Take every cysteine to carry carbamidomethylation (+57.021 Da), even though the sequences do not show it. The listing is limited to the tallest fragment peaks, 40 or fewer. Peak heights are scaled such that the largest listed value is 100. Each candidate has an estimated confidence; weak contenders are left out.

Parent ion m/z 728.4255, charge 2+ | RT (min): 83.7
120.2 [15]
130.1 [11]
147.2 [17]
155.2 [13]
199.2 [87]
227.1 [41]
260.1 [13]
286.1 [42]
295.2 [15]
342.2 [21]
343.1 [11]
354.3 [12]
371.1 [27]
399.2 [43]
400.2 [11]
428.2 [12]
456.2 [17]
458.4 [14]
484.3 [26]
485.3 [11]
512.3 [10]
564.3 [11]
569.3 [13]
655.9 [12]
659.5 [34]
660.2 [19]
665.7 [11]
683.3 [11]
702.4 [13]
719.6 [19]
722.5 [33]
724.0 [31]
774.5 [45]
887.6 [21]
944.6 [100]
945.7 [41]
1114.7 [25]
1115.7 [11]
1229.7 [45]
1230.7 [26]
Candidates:
* ILDGLGLDGTQILK [99%]
Modifications: none; Precursor mass error: +1.4 ppm; Share of listed intensity explained: 67%; Cleavages seen: 9 of 13; Neutral mass: 1454.836 Da; Residues whose order the peaks leave open: G9-I12
Fragment ions: y9+ at 944.6, a2+ at 199.2, y12+ at 1229.7, y7+ at 774.5, b4+ at 399.2, b2+ at 227.1, y9+ isotope at 945.7, y6+ at 659.5, a5+ or y4-NH3+ at 484.3, y12+ isotope at 1230.7, y11+ at 1114.7, y8+ at 887.6, b3+ at 342.2, parent-H2O++ at 719.6, y1+ at 147.2, y2+ at 260.1, b6+ at 569.3, y11+ isotope at 1115.7, y1-NH3+ at 130.1, b4+ isotope at 400.2, b5+ at 512.3

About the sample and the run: Species: Methylorubrum extorquens PA1. Sample details: strain: PA1; material: bacterial cells; setting: in planta (Arabidopsis thaliana phyllosphere). The protease here was trypsin. The fragmentation method was HCD, and the measurements were made on Orbitrap Fusion. The fragment scans are low resolution (about ±0.5 m/z).